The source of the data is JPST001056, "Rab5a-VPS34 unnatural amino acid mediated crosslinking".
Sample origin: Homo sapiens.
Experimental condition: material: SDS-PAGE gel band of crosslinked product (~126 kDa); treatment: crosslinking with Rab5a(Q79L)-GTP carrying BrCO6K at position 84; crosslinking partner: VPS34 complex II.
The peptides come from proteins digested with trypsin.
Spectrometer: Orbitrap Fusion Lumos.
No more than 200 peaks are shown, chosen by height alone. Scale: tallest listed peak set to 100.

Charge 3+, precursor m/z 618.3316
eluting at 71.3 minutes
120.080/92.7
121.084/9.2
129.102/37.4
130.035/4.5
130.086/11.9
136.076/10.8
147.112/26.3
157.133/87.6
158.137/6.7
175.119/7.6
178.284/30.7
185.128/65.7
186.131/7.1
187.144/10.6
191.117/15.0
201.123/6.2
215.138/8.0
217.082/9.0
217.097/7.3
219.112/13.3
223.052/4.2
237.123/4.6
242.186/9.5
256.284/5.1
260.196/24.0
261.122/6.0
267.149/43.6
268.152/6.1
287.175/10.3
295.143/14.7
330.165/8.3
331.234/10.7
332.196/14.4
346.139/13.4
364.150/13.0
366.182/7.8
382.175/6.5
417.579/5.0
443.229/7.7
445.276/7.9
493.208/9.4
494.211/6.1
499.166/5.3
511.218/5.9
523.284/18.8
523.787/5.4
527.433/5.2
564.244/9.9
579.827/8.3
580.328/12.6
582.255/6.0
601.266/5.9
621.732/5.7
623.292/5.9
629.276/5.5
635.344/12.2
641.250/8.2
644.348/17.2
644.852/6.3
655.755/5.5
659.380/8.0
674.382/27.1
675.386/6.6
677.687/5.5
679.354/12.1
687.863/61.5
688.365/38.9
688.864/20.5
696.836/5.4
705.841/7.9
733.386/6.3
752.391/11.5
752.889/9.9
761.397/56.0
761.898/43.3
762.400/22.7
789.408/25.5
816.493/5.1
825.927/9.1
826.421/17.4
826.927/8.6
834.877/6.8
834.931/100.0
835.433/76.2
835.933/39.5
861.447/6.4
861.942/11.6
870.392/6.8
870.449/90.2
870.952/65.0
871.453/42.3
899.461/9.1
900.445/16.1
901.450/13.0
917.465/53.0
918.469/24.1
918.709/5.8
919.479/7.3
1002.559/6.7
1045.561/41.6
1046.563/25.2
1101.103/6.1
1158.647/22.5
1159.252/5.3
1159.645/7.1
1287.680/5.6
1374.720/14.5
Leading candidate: IAFFSELKQDTQNALK
Posterior probability: 99%
PTMs: none
Calculated mass: 1851.9731 Da
Cleavages seen: 14 of 15
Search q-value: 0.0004
Protein match: Trafficking protein particle complex subunit 11 (TRAPPC11, Q7Z392)
Organism: Homo sapiens
Neutral mass: 1851.973 Da
Fragment annotation:
- y1, 147.112
- y2, 260.196
- y3, 331.234
- y4, 445.276
- y6, 674.382
- y7, 789.408
- y8, 917.465
- y9, 1045.561
- y9++, 523.284
- y10, 1158.647
- y10++, 579.827
- y11, 1287.680
- y11++, 644.348
- y12, 1374.720
- y12++, 687.863
- y13++, 761.397
- y14++, 834.931
- y15++, 870.449
- b2, 185.128
- b3, 332.196
- y1-H2O, 129.102
- y1-NH3, 130.086
- y2-H2O, 242.186
- y8-H2O, 899.461
- y8-NH3, 900.445
- y11-H2O++, 635.344
- y12-NH3++, 679.354
- y13-H2O++, 752.391
- y14-H2O++, 825.927
- y14-NH3++, 826.421
- y15-H2O++, 861.447
- y15-NH3++, 861.942
- a2, 157.133
- int. AF-CO, 191.117
- int. SE, 217.082
- int. AF, 219.112
- int. FF-CO, 267.149
- int. FF, 295.143
- int. SEL, 330.165
- int. FSE-H2O, 346.139
- int. FSE, 364.150
- int. AFF, 366.182
- int. FFS, 382.175
- int. FFSE, 511.218
- imm. F, 120.080
- imm. F isotope, 121.084
- a2 isotope, 158.137
- b2 isotope, 186.131
- int. FF-CO isotope, 268.152
- y9++ isotope, 523.787
- y11++ isotope, 644.852
- y6 isotope, 675.386
- y12++ isotope, 688.365
- y12++ 2nd isotope, 688.864
- y13-H2O++ isotope, 752.889
- y13++ isotope, 761.898
- y13++ 2nd isotope, 762.400
- y14-NH3++ isotope, 826.927
- y14++ isotope, 835.433
- y14++ 2nd isotope, 835.933
- y15++ isotope, 870.952
- y15++ 2nd isotope, 871.453
- y8-NH3 isotope, 901.450
- y8 isotope, 918.469
- y8 2nd isotope, 919.479
- y9 isotope, 1046.563
- y10 isotope, 1159.645